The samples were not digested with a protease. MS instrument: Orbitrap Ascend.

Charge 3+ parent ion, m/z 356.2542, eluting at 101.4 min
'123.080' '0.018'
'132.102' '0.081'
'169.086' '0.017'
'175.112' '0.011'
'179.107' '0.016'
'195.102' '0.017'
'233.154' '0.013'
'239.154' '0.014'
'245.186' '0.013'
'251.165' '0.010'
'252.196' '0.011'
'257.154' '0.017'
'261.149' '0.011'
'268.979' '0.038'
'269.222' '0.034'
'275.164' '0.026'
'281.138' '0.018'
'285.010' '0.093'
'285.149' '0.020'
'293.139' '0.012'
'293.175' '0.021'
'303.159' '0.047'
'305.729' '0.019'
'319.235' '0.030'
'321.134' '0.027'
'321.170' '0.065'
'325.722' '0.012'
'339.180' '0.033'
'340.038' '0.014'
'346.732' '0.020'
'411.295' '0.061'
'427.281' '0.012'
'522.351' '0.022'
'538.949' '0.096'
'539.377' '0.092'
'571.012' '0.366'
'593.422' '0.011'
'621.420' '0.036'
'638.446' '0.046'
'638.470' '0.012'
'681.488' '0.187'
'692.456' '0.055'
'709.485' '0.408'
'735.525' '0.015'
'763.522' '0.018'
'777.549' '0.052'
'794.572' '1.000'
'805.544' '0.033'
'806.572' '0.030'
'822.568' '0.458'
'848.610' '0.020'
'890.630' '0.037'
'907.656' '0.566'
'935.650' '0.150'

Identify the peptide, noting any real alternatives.
RLLRVALLL (confidence 99%)

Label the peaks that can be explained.
132.10 = y1; 245.19 = y2; 539.38 = b4; 638.45 = b5; 709.49 = b6; 822.57 = b7; 935.65 = b8; 411.30 = y4-H2O; 522.35 = b4-NH3; 621.42 = b5-NH3; 692.46 = b6-NH3; 346.73 = b6-NH3++; 805.54 = b7-NH3; 681.49 = a6; 794.57 = a7; 907.66 = a8

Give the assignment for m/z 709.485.
Peak at m/z 709.485, assigned b6: the first 6 residues (RLLRVA), charge 1+.

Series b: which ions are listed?
b4, b5, b6, b7 and b8.